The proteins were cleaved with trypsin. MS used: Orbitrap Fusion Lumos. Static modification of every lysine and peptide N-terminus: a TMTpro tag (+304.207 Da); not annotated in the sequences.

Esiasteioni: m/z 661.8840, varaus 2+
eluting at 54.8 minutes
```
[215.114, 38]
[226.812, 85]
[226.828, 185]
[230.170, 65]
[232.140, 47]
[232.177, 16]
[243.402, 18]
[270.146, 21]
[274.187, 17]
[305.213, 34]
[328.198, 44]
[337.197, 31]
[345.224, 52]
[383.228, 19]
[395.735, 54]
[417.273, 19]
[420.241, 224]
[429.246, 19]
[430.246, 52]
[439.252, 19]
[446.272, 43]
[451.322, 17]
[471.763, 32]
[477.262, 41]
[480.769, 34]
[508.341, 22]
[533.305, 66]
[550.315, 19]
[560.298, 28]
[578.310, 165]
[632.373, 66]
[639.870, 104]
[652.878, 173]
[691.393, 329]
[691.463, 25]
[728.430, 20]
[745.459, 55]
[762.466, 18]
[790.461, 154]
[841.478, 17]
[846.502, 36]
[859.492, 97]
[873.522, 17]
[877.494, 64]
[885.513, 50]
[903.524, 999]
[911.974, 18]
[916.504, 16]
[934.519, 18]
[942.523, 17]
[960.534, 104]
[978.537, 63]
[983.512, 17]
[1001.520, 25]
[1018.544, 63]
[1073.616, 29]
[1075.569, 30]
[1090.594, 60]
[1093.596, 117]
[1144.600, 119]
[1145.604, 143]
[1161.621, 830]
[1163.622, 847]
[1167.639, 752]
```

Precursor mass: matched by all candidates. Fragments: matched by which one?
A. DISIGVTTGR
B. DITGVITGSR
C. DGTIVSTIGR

Candidate C.

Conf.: very high
Ion assignments:
215.11  y2-NH3+
232.14  y2+
305.21  whole tag
328.20  y3-NH3+
345.22  y3+
420.24  b1+
429.25  y4-NH3+
446.27  y4+
477.26  b2+
533.31  y5+
550.32  a3+
560.30  b3-H2O+
578.31  b3+
632.37  y6+
652.88  parent-H2O++
691.39  b4+
728.43  y7-NH3+
745.46  y7+
762.47  a5+
790.46  b5+
846.50  y8+
877.49  b6+
885.51  y9-H2O+
903.52  y9+
960.53  b7-H2O+
978.54  b7+
1073.62  b8-H2O+